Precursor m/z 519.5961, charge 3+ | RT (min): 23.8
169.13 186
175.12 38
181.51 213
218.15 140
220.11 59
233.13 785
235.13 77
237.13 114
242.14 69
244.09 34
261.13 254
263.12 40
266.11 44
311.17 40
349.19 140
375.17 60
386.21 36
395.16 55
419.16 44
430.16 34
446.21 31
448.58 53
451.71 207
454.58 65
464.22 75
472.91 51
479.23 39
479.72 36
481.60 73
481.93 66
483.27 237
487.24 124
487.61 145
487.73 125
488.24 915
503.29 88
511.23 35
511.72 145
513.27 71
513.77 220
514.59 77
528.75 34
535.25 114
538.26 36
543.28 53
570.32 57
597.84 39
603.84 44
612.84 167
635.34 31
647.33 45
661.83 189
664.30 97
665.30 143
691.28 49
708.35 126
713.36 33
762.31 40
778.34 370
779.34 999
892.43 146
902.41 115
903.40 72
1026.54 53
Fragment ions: 175.12 y1; 386.21 y4; 483.27 y5; 242.14 y5^2; 713.36 y7; 513.27 y10^2; 419.16 b4; 528.75 b10-H2O^2
Best candidate: AAM[Oxidation]ELPSKETPGPGR
P(correct): 90%
Modified residues: oxidation on M3; Theoretical neutral mass: 1555.7664 Da; Matched intensity: 7%; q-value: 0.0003; Protein match: Uncharacterized protein (CHLRE_09g415650v5, A0A2K3DFZ1); Location: 540-554; Protein's organism: Chlamydomonas reinhardtii; Neutral mass: 1555.766 Da; Residues whose order the peaks leave open: A1-E4, P6-K8, E9-T10, G12-G14

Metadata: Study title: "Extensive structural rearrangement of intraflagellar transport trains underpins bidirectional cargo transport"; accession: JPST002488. The specimen is from Chlamydomonas reinhardtii. Experimental condition: strain: CC-4422 (dhc1b-3, mt+); genotype: dhc1b-3 temperature-sensitive dynein-2 heavy chain mutant; material: cilia; treatment: 34 °C for 10 hours, in situ DSSO cross-linking; medium: Tris-acetate-phosphate (TAP); extract: DSSO cross-linked peptides, size exclusion chromatography fraction; fraction: SEC B12. The enzyme used for digestion was trypsin. Instrument: Orbitrap Eclipse.